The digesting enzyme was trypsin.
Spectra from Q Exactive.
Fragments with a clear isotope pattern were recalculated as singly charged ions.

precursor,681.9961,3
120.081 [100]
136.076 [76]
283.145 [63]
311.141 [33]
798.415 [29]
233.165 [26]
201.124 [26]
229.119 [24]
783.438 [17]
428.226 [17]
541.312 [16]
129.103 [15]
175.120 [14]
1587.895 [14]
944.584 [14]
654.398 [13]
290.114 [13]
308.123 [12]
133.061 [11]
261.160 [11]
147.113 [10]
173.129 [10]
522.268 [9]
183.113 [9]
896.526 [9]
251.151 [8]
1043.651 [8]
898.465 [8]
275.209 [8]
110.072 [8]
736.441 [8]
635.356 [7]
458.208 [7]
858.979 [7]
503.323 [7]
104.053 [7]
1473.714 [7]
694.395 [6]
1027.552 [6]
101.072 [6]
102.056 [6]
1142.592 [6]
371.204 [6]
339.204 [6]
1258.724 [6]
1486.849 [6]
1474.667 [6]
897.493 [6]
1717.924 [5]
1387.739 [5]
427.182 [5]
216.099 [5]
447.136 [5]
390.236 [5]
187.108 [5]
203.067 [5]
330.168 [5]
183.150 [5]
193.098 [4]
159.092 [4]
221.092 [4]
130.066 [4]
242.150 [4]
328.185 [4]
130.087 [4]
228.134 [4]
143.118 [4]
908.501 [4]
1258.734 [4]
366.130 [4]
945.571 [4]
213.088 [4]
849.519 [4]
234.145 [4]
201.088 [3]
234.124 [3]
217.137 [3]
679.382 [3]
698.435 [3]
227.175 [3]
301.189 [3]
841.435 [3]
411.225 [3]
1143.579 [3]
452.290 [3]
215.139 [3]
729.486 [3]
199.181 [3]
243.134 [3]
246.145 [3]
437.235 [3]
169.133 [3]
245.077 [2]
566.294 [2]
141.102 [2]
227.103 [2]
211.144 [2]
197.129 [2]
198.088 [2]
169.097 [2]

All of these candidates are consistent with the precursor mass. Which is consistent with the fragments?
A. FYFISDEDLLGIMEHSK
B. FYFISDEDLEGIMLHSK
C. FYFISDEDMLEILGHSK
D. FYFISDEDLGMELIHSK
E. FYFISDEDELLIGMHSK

Candidate C.

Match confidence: 99%
Assigned peaks:
ion	m/z
y1	147.11
y2	234.15
y3	371.20
y4	428.23
y5	541.31
y6	654.40
y7	783.44
y8	896.53
y9	1027.55
y10	1142.59
y13	1473.71
b2	311.14
b3	458.21
y1-H2O	129.10
y1-NH3	130.09
a2	283.15
int IS-CO	173.13
int IS-H2O	183.11
int IL-CO	199.18
int IS	201.12
int SD	203.07
int LE-CO	215.14
int IL	227.18
int FI-CO	233.17
int LE	243.13
int DE	245.08
int FI	261.16
int SDED	447.14
Imm-E	102.06
Imm-M	104.05
Imm-H	110.07
Imm-F	120.08
Imm-Y	136.08